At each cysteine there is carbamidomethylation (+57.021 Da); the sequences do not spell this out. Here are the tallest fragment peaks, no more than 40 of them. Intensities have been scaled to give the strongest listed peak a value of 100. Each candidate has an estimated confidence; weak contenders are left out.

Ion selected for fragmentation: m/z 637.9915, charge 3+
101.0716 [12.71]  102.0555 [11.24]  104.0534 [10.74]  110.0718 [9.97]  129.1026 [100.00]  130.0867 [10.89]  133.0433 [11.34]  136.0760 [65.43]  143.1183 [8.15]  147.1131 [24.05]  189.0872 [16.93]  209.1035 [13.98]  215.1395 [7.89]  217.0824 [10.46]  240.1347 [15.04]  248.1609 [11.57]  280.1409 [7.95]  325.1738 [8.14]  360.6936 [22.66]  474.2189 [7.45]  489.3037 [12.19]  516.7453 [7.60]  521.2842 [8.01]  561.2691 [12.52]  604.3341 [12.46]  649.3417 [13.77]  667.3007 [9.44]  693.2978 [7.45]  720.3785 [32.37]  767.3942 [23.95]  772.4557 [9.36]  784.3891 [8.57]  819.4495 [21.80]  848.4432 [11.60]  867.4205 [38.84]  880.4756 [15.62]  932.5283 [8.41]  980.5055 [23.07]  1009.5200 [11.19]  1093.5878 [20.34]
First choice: SEKETAEKELYDLQTK
Match probability: 99%
Not ruled out: none
Modifications: none | Chemical formula: C82H134N20O32 | Precursor error: +2.8 ppm | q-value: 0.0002 | Protein match: Major antigen-like (LOC116302482, A0A6P8ILJ0)
Fragment matches:
* 101.0716 = Imm-Q
* 102.0555 = Imm-E
* 129.1026 = y1-H2O
* 130.0867 = y1-NH3
* 136.0760 = Imm-Y
* 147.1131 = y1
* 189.0872 = a2
* 217.0824 = b2
* 248.1609 = y2
* 474.2189 = b4
* 489.3037 = y4
* 516.7453 = b9(2+)
* 604.3341 = y5
* 767.3942 = y6
* 784.3891 = y13(2+)
* 848.4432 = y14(2+)
* 880.4756 = y7
* 1009.5200 = y8

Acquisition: This sample is of Actinia fragacea origin. Sample details: extract: SDT buffer protein extract, trypsin digest. The enzyme used for digestion was trypsin. MS/MS on Q Exactive HF, fragmentation by HCD.